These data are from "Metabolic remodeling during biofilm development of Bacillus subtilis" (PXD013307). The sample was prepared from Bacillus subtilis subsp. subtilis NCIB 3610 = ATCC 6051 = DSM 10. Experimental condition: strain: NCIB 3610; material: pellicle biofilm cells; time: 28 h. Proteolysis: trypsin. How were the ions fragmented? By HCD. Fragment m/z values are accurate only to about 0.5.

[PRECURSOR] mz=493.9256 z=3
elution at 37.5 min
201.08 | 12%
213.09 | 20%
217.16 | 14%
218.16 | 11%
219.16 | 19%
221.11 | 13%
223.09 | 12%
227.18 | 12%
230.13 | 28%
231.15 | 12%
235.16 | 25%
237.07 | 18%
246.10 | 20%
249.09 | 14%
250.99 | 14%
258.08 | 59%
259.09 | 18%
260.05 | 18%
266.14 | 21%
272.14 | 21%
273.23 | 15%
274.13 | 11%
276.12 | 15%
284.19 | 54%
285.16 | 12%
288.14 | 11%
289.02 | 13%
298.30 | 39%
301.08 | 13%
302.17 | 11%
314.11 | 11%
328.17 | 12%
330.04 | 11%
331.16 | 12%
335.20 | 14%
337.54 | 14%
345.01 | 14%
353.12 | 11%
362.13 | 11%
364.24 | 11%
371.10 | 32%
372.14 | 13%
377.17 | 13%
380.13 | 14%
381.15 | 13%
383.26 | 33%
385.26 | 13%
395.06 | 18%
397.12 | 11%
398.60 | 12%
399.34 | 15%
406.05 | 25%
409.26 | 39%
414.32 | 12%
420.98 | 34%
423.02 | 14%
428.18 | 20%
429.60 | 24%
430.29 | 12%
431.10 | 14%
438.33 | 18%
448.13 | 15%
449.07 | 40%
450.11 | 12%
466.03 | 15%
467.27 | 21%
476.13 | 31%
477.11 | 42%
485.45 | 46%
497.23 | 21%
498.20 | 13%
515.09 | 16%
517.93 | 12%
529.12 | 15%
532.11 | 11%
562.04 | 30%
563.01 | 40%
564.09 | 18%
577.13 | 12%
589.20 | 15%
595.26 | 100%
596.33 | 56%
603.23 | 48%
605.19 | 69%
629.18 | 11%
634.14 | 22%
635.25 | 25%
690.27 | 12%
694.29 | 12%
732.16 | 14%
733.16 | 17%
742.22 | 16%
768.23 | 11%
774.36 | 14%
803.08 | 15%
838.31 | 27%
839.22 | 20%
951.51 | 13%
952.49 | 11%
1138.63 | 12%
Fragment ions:
- y2 +HK, 284.19
- y3 +V, 383.26
- y5 +PD, 595.26
- y5++, 298.30
- y6 +V, 694.29
- y8 +GS, 838.31
- y9 +L, 951.51
- y9++, 476.13
- y11++ +PC(cam), 605.19
- b3 +TGL, 272.14
- b5 +PC(cam), 529.12
Match: TGLPC(cam)LGSVPDVHK [0.99]
Elemental formula: C64H106N18O20S
Theoretical neutral mass: 1478.7551 Da
Mass error: -0.1 ppm
Explained intensity: 20%
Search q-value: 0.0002
From protein: Uncharacterized protein YveK (yveK, P71050)
Protein positions: 210-223
Species: Bacillus subtilis
Neutral mass: 1478.755 Da
Order not fixed by the main ion series: T1-L3, P4-C5, G7-S8, P10-D11, H13-K14